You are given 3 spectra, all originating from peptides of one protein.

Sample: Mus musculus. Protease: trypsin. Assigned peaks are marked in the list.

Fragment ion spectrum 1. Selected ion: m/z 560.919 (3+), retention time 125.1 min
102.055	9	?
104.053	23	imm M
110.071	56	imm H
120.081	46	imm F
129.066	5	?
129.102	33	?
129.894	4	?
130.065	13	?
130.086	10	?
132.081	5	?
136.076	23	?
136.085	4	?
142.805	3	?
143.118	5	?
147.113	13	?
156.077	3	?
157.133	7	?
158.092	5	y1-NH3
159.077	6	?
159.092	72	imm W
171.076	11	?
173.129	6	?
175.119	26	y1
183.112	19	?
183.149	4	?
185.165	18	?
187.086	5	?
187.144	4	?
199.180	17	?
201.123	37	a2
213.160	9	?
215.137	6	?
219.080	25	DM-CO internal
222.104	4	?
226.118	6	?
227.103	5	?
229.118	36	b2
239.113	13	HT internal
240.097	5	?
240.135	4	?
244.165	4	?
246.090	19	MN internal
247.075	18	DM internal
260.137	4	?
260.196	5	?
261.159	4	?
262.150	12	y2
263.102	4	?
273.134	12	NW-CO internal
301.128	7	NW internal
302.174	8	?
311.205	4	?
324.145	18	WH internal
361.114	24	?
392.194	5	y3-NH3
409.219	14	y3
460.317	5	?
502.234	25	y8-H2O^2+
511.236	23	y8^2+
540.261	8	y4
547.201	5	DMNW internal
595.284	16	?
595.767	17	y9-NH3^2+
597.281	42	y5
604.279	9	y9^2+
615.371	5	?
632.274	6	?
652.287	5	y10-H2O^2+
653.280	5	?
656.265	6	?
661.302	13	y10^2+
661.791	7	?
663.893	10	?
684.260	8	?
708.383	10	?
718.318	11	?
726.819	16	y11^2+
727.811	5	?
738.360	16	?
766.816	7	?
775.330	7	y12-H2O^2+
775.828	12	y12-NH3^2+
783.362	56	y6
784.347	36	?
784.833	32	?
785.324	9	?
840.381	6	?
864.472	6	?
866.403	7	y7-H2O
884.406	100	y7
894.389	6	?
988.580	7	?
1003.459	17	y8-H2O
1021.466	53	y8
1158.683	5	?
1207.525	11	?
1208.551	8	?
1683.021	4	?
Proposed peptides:
  IDMNWHTWGMFSR, probability 99%

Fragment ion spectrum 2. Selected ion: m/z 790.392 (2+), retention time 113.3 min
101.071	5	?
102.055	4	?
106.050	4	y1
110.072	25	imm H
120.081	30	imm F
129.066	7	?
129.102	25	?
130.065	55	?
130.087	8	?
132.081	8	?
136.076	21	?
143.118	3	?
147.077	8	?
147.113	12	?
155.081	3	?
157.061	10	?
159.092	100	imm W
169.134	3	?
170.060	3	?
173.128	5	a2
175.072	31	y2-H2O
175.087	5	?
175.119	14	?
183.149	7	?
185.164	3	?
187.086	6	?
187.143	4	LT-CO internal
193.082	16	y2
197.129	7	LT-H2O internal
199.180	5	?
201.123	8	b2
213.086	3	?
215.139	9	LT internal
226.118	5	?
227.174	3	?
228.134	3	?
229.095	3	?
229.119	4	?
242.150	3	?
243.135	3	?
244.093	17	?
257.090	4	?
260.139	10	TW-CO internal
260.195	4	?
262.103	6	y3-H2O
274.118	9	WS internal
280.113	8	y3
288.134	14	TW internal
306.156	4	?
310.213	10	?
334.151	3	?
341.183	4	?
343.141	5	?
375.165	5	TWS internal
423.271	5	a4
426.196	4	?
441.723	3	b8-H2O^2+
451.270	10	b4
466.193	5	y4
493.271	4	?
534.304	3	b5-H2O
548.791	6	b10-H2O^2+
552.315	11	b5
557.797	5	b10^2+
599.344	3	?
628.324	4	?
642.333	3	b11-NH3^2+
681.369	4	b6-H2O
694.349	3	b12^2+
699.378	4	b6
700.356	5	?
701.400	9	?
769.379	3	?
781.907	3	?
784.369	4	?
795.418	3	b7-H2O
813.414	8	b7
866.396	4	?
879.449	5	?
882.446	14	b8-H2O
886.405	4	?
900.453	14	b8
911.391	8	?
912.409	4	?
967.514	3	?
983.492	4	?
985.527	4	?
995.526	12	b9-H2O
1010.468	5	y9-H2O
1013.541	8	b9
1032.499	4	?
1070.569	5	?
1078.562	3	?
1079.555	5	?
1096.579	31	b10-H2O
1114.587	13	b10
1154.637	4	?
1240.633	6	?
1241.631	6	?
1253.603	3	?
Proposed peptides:
  ISLHTFNSLTWSSS, probability 99%

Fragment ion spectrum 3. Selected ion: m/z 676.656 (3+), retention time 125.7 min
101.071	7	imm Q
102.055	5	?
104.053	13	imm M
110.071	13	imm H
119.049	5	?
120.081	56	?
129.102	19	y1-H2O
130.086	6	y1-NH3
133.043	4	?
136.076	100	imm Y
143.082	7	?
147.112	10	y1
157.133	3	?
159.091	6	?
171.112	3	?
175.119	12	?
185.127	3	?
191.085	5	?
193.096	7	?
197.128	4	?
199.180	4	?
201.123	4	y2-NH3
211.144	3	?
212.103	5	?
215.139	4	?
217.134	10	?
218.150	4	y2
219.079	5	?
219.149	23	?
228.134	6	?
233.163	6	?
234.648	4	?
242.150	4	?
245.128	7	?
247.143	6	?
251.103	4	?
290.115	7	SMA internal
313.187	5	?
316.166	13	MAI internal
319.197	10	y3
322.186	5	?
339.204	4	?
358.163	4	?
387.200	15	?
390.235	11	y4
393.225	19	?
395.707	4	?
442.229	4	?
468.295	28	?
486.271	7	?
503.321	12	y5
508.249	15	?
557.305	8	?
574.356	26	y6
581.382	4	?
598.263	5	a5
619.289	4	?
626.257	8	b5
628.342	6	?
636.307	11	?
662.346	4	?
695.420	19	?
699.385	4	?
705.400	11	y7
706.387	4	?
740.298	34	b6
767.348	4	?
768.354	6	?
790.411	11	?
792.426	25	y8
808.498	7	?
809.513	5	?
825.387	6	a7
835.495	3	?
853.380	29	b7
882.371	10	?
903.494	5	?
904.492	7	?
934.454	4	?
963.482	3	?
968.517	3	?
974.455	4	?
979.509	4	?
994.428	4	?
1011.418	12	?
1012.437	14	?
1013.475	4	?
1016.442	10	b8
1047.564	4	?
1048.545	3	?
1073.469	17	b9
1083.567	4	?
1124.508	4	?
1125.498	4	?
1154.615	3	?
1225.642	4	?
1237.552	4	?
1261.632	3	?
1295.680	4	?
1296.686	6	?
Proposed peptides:
  [Gln->pyro-Glu]-QYDVHNLYGYSMAIATAK, probability 99%

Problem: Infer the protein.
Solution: Sucrase-isomaltase, intestinal (Mgam, A0A571BF69).